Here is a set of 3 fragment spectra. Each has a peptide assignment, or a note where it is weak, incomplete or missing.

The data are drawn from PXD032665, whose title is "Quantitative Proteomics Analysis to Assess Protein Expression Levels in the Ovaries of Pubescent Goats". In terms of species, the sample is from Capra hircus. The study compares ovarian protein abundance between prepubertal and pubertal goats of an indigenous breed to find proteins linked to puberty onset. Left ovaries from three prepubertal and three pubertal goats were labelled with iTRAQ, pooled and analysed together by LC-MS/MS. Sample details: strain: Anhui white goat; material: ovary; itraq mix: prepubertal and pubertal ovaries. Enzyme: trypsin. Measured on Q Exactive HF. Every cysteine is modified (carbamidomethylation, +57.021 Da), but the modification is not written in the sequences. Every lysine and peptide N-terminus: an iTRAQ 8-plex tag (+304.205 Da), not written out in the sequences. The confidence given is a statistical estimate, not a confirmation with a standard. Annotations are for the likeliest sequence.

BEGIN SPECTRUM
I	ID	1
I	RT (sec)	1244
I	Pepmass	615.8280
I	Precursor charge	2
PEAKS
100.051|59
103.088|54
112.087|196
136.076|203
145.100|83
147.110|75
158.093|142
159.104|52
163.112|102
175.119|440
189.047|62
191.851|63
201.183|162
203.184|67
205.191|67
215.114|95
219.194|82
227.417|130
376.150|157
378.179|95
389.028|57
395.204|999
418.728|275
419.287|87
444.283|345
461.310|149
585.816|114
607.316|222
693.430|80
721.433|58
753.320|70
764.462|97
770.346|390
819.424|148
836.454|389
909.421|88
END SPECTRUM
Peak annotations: 112.087 -> imm(R-NH3) | 136.076 -> imm(Y) | 158.093 -> y1-NH3 | 175.119 -> y1 | 215.114 -> y2-NH3 | 376.150 -> int PYD | 378.179 -> y3-NH3 | 395.204 -> y3 | 418.728 -> b4^2 | 461.310 -> b1 | 607.316 -> prec-NH3^2 | 693.430 -> a3 | 721.433 -> b3 | 753.320 -> y6-NH3 | 770.346 -> y6 | 819.424 -> b4-NH3 | 836.454 -> b4
Putative IDs:
1. RPYDYGR (0.75)

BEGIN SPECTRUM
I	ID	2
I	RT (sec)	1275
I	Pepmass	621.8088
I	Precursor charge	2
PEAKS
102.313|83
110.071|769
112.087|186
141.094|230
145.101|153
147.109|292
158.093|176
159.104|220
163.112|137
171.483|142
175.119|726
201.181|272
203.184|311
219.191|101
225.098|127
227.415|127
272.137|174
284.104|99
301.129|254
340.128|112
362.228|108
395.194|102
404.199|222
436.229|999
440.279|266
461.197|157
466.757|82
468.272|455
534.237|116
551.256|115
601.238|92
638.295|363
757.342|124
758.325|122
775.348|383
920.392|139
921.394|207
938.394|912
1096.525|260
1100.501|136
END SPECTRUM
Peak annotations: 110.071 -> imm(H) | 112.087 -> imm(R-NH3) | 158.093 -> y1-NH3 | 175.119 -> y1 | 225.098 -> int HS | 272.137 -> y2-NH3 | 395.194 -> b4-H2O^2 | 404.199 -> b4^2 | 436.229 -> y3 | 440.279 -> a1 | 468.272 -> b1 | 534.237 -> y4-NH3 | 551.256 -> y4 | 638.295 -> y5 | 757.342 -> y6-H2O | 758.325 -> y6-NH3 | 775.348 -> y6
Putative IDs:
1. YHSDFNR (0.95)
Theoretical neutral mass: 1241.6096 Da
Protein's organism: Capra hircus
Stretches of unproven order: F5-N6

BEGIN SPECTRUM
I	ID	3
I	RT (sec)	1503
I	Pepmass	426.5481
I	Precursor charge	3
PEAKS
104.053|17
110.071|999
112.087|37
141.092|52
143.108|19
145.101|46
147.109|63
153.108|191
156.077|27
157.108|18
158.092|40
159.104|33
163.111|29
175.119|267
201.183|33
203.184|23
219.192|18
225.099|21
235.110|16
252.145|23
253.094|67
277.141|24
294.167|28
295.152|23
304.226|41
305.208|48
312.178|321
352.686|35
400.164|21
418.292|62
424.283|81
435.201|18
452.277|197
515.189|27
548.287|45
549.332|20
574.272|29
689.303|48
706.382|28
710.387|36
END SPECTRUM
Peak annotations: 110.071 -> imm(H) | 112.087 -> imm(R-NH3) | 157.108 -> y1-H2O | 158.092 -> y1-NH3 | 175.119 -> y1 | 225.099 -> int HD-CO | 253.094 -> int HD | 294.167 -> y2-H2O | 295.152 -> y2-NH3 | 312.178 -> y2 | 352.686 -> b3^2 | 400.164 -> int HDF | 424.283 -> a1 | 452.277 -> b1 | 515.189 -> int HDFD | 574.272 -> y4 | 689.303 -> y5
Putative IDs:
1. FHDFDHR (0.98)
Theoretical neutral mass: 1276.6256 Da
Protein's organism: Capra hircus
Stretches of unproven order: F4-D5